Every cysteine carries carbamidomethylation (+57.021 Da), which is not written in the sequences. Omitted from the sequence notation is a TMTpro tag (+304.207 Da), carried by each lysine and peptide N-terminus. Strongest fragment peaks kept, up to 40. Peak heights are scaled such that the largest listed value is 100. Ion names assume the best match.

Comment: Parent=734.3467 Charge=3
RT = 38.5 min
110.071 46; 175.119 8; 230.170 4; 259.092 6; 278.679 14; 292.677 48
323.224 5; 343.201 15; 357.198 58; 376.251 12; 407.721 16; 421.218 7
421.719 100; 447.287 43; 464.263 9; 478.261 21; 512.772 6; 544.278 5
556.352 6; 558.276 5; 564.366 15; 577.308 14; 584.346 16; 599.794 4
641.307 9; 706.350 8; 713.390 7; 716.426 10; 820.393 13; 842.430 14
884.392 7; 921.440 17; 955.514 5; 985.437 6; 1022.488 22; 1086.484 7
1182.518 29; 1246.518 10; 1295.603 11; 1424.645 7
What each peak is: b5²⁺ at 421.719; b4²⁺ at 357.198; b3²⁺ at 292.677; imm. H at 110.071; b2 at 447.287; y10-CH4SO at 1182.518; y9-CH4SO at 1022.488; b6²⁺ at 478.261; y8-CH4SO at 921.440; b3 at 584.346; b5 at 842.430; y5-CH4SO at 577.308; y7-CH4SO at 820.393; b1 at 376.251; y11-CH4SO at 1295.603; y10 at 1246.518; y5 at 641.307; y6-CH4SO at 706.350; y1 at 175.119; b4 at 713.390; y7 at 884.392; y12-CH4SO at 1424.645; y3-CH4SO at 421.218; y9 at 1086.484; a3 at 556.352; y8 at 985.437; internal-EE at 259.092; b7²⁺ at 558.276; b6 at 955.514; b8-H2O²⁺ at 599.794
Candidate: AAHEEICTTNEGVM(ox)YR
Posterior probability: 99%
Not ruled out: -
Modifications: oxidation on M14
Error: -1.4 ppm
Intensity explained: 85%
Organism: Homo sapiens
Specificity: one end was not made by the enzyme
Order taken from the database: N10-E11, G12-Y15

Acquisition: organism=Homo sapiens. Protein digestion was performed with trypsin. Data were collected with HCD fragmentation on Orbitrap Exploris 480.